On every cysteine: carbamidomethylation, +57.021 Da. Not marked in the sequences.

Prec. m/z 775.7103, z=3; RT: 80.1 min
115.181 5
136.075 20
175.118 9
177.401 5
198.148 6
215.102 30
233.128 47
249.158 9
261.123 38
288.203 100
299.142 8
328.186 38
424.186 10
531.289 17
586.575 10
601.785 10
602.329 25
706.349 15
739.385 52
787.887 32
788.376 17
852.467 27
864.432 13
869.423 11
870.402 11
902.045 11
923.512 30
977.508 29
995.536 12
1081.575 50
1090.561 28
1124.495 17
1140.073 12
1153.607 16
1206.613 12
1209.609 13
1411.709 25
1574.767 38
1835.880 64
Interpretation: VDIYPYYGSDASAALHAGADIR
P(correct): 99%
Lower-ranked matches: none
PTMs: none; Share of listed intensity explained: 70%; Bond coverage: 13 of 21; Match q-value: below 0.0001; Order not shown by the fragments: V1-D2, Y4-P5, G8-A11, S12-A13, G18-D20
Marked peaks: [(136.08, "immonium Y"), (175.12, "y1"), (215.10, "b2"), (233.13, "YP-CO internal"), (261.12, "YP internal"), (288.20, "y2"), (328.19, "b3"), (424.19, "YPY internal"), (531.29, "y5"), (602.33, "y6"), (706.35, "y15(2+)"), (739.39, "y7"), (787.89, "y16(2+)"), (852.47, "y8"), (869.42, "y17(2+)"), (923.51, "y9"), (977.51, "y10-NH3"), (1081.58, "y11"), (1411.71, "y15"), (1574.77, "y16")]

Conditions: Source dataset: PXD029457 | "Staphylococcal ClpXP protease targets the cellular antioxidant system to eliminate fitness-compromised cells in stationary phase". Derived from Staphylococcus aureus. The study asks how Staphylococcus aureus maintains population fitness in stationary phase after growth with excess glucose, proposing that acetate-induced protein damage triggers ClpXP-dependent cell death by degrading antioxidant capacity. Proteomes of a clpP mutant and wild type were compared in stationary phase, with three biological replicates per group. Cleaved with trypsin. The instrument in this experiment was Orbitrap Fusion Lumos.